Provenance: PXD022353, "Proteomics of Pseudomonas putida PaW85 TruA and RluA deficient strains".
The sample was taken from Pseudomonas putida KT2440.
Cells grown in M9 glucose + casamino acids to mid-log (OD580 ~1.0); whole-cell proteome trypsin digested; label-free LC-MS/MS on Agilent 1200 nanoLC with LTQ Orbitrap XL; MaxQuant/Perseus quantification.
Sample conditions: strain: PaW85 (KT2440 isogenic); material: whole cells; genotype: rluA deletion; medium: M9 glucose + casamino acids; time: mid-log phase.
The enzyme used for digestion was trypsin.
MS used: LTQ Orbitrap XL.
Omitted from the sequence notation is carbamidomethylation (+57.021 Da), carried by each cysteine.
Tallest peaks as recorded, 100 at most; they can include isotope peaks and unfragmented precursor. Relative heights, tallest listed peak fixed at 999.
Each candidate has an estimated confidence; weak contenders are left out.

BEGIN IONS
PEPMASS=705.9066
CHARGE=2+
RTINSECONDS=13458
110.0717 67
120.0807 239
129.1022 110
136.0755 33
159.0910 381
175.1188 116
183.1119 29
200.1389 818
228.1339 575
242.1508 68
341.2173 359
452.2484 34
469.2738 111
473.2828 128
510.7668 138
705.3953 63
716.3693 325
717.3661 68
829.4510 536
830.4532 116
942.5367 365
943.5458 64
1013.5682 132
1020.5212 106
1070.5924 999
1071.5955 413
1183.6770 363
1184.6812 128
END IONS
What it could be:
- NLLGAILNEGGLAR (firm, 99%)
Modifications: none; Error: -0.3 ppm; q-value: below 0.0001; From protein: ATP-dependent RNA helicase DeaD (deaD, Q88LR1); Species: Pseudomonas putida; Neutral mass: 1409.799 Da; Residues whose order the peaks leave open: N1-L2, N8-E9, G10-A13
Ions assigned: [(1070.5924, "y11"), (200.1389, "a2"), (228.1339, "b2"), (829.4510, "y8"), (1071.5955, "y11 M+1"), (942.5367, "y9"), (1183.6770, "y12"), (341.2173, "b3"), (716.3693, "y7"), (1013.5682, "y10"), (473.2828, "y5"), (1184.6812, "y12 M+1"), (175.1188, "y1"), (830.4532, "y8 M+1"), (469.2738, "b5"), (242.1508, "LGA internal"), (717.3661, "y7 M+1"), (943.5458, "y9 M+1"), (452.2484, "b5-NH3")]